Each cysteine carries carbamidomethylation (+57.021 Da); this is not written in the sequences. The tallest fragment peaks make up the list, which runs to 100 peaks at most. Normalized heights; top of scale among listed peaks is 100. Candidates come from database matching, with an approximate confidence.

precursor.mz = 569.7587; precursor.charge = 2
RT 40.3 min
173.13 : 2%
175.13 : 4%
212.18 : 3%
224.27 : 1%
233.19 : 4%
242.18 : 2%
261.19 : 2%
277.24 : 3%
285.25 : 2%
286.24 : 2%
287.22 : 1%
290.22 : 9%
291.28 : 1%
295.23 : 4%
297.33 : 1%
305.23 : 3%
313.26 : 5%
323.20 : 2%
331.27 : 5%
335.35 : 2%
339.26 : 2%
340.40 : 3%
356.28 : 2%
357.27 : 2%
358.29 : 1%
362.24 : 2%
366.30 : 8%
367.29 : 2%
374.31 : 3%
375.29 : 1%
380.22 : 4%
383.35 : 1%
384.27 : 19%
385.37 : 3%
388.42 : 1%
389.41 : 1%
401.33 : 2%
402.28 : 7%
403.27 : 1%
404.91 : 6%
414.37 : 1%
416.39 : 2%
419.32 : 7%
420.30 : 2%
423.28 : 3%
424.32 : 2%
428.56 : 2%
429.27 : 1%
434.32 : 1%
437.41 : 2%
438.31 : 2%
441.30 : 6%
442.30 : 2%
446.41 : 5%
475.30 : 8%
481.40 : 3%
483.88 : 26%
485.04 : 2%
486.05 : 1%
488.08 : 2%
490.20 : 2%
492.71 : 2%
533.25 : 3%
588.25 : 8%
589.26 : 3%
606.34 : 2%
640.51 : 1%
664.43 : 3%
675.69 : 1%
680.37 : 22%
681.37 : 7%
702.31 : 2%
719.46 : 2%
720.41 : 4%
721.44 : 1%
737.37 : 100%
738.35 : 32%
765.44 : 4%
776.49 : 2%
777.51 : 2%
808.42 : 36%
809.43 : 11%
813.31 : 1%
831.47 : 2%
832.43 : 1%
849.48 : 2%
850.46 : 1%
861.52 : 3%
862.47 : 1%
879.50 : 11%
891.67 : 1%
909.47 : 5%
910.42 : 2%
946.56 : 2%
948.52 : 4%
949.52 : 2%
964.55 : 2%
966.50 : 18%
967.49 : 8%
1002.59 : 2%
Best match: ATGTAGFNEDR
Chance of being right: 99%
Other candidates: none
PTMs: none; Calculated monoisotopic mass: 1137.5051 Da; Error: -1.9 ppm; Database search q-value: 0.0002; Residues the ladder does not order: A1-T2
Fragment matches:
  175.13 y_1
  290.22 y_2
  419.32 y_3
  533.25 y_4
  680.37 y_5
  737.37 y_6
  808.42 y_7
  909.47 y_8
  966.50 y_9
  483.88 y_9++
  331.27 b_4
  402.28 b_5
  720.41 b_8
  948.52 y_9-H2O
  212.18 b_3-H2O
  313.26 b_4-H2O
  384.27 b_5-H2O
  441.30 b_6-H2O
  588.25 b_7-H2O
  702.31 b_8-H2O
  831.47 b_9-H2O
  374.31 a_5
  385.37 b_5-H2O isotope
  403.27 b_5 isotope
  420.30 y_3 isotope
  442.30 b_6-H2O isotope
  589.26 b_7-H2O isotope
  681.37 y_5 isotope
  721.44 b_8 isotope
  738.35 y_6 isotope
  809.43 y_7 isotope
  910.42 y_8 isotope
  967.49 y_9 isotope

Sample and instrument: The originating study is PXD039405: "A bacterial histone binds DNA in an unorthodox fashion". The digesting enzyme was trypsin. Fragmentation: CID. Fragment tolerance: 0.5 m/z.